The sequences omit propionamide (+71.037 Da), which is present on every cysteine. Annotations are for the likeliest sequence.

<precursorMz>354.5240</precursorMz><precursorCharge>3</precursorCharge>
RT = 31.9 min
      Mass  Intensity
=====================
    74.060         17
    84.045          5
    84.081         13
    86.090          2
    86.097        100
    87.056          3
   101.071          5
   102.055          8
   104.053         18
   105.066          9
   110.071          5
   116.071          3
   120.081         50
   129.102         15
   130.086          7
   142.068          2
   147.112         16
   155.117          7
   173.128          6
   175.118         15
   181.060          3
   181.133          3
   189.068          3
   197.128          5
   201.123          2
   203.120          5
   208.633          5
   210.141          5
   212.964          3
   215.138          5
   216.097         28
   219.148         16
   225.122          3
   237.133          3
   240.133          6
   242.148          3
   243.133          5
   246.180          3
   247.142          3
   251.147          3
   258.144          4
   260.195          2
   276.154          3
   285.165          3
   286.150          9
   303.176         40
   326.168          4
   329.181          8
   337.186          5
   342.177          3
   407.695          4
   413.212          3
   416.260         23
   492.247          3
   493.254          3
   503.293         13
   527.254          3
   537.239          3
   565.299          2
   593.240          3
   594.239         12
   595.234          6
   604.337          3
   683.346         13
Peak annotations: [(74.060, "T immonium"), (84.045, "E-18 immonium"), (86.097, "L/I immonium"), (101.071, "Q immonium"), (102.055, "E immonium"), (173.128, "SL-28 internal"), (175.118, "y1"), (201.123, "SL internal"), (208.633, "y3^2"), (215.138, "LE-28 internal"), (216.097, "b2"), (225.122, "LE-18 internal"), (242.148, "QL internal"), (243.133, "LE internal"), (285.165, "y2-18"), (286.150, "y2-17"), (303.176, "y2"), (329.181, "b3"), (416.260, "y3"), (503.293, "y4"), (604.337, "y5")]
Peptide: SQLETSLQR
Estimated confidence: 0.99
Modified residues: none
Monoisotopic mass: 1060.5513 Da
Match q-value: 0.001
Observed mass: 1060.550 Da

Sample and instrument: The sample derives from Bos taurus. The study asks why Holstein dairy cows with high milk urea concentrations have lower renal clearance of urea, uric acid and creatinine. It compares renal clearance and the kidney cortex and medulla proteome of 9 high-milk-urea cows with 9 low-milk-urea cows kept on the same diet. Sample conditions: strain: German Holstein; material: kidney cortex and medulla; medium: total mixed ration, 15% crude protein. Proteins were digested with trypsin. The measurements were made on Q Exactive HF.